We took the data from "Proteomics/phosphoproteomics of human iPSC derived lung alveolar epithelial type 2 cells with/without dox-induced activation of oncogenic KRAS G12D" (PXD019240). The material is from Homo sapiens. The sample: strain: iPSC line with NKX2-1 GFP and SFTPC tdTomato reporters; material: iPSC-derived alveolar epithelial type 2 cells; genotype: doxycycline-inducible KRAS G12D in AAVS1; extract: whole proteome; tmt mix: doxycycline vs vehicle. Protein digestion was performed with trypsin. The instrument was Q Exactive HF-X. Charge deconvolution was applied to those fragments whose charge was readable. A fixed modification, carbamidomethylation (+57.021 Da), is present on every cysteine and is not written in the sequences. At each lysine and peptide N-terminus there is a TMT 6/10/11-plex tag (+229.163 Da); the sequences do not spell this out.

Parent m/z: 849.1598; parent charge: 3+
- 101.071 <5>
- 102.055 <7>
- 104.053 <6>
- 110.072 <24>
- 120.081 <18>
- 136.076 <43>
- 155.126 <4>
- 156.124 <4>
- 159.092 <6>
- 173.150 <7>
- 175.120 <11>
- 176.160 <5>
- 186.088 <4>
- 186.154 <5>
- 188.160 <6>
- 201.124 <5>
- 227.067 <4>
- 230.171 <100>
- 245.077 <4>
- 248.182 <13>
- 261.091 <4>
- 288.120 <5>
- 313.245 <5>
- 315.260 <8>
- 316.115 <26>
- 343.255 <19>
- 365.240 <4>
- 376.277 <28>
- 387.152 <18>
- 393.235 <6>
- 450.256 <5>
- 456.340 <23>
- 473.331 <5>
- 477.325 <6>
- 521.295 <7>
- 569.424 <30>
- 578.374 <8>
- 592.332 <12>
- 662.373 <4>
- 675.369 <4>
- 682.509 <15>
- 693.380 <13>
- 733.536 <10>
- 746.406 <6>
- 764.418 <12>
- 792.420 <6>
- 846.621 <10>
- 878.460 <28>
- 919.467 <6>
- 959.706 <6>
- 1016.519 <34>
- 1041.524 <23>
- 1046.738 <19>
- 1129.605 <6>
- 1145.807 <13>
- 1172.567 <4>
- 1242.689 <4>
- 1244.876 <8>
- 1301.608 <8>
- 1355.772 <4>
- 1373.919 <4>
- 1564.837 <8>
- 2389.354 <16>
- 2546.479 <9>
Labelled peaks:
376.277,y1 +K
733.536,y2 +K
846.621,y3 +L
959.706,y4 +L
1046.738,y5 +S
1145.807,y6 +V
1244.876,y7 +V
1373.919,y8 +E
393.235,b1 +Y
450.256,b2 +G
521.295,b3 +A
592.332,b4 +A
693.380,b5 +T
764.418,b6 +A
878.460,b7 +N
1041.524,b8 +Y
1172.567,b9 +M
1301.608,b10 +E
675.369,b5-H2O
746.406,b6-H2O
365.240,a1
102.055,imm(E)
104.053,imm(M)
136.076,imm(Y)
230.171,intact tag
Match: YGAATANYMEVVSLLKK
Posterior probability: 99%
Molecular formula: C108[13C]12H196N23[15N]3O31S | Theoretical neutral mass: 2544.4594 Da | Mass error: -0.7 ppm | Bond coverage: 16 of 16 | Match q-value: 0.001 | Order not shown by the fragments: none